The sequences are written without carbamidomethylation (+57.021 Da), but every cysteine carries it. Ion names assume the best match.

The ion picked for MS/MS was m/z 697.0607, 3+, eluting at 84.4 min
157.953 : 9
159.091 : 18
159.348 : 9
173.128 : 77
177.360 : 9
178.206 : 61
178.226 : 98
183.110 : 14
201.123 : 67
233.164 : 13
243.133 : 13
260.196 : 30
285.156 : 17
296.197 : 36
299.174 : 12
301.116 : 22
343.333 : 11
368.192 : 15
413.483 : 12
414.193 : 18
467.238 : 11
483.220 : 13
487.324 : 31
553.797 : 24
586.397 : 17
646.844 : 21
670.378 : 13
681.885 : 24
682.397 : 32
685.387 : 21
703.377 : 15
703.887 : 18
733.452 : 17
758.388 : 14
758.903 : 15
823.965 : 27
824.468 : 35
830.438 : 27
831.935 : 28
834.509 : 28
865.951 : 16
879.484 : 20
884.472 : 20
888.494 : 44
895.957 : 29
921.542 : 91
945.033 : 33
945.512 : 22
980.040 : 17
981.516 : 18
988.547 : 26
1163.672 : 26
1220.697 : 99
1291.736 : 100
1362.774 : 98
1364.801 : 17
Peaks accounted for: a2 173.128, b2-H2O 183.110, b2 201.123, int. IE 243.133, y2 260.196, int. GNI 285.156, b3-H2O 296.197, int. NIA 299.174, int. EGN 301.116, y4 487.324, y5 586.397, y12(2+) 681.885, y6 733.452, y15(2+) 823.965, y15(2+) isotope 824.468, y7 834.509, y16-H2O(2+) 879.484, y16(2+) 888.494, y8 921.542, y17(2+) 945.033, y18-NH3(2+) 980.040, y18(2+) 988.547, y9 1163.672, y10 1220.697, y11 1291.736, y12 1362.774
Best match: ISIEGNIAAGK[GG]STFVNILK, 0.99
Mods: a diglycine remnant of ubiquitin on K11 | Calculated monoisotopic mass: 2088.1579 Da | Error: +1.1 ppm | Share of listed intensity explained: 61% | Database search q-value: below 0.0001 | Taxon: Homo sapiens | Measured neutral mass: 2088.160 Da | Order not shown by the fragments: G5-I7, N16-I17, L18-K19

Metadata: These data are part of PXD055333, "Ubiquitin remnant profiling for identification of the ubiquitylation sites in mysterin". Sample: Homo sapiens. Sample details: strain: HEK293T; material: cells; genotype: mysterin RZ finger mutant (H4509A) overexpression; extract: K-ε-GG ubiquitin remnant peptide enrichment. Digestion enzyme: trypsin. Fragmentation was carried out by HCD, with Orbitrap Fusion Lumos as the instrument.